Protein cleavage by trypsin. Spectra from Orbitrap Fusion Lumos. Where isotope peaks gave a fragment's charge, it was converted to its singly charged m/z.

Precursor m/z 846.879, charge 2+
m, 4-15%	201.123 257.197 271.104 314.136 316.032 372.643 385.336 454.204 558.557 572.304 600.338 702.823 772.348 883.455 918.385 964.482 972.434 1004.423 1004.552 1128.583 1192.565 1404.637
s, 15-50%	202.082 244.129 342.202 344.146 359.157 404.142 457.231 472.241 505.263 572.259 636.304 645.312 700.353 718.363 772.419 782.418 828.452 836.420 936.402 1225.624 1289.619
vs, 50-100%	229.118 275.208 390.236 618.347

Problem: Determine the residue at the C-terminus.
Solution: Lysine (K)

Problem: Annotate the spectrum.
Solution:
636.304  y5
836.420  y7
964.482  y8
1192.565  y10
1289.619  y11
645.312  y11(2+)
1404.637  y12
702.823  y12(2+)
202.082  b2
404.142  b4
572.304  y5-CH4SO
772.419  y7-CH4SO
1225.624  y11-CH4SO
271.104  b3-H2O

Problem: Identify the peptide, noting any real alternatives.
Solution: NSSDPNNQSLNEM(ox)VK
Probability correct: 99%